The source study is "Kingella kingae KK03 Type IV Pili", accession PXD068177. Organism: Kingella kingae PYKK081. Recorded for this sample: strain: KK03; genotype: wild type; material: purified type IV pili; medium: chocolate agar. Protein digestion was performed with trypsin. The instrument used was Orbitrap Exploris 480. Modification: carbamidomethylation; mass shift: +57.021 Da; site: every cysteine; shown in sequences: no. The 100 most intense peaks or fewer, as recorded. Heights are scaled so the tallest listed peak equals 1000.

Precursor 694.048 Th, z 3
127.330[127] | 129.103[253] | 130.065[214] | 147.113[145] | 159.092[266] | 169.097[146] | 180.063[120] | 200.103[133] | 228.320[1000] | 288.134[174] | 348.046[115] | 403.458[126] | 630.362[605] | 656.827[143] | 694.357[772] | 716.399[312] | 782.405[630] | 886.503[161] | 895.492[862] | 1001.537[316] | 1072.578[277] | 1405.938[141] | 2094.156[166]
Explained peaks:
- y1-18, 129.103
- y1, 147.113
- b3-18^2+, 169.097
- int AQ, 200.103
- y6, 716.399
- b7, 782.405
- y8, 886.503
- b8, 895.492
- y9, 1001.537
- y10, 1072.578
Peptide call: KPELDAQLIADGIAQQLEK - probable
PTMs: none; Calculated mass: 2079.1212 Da; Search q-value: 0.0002; Order not fixed by the main ion series: K1-Q7, G12-I13, A14-E18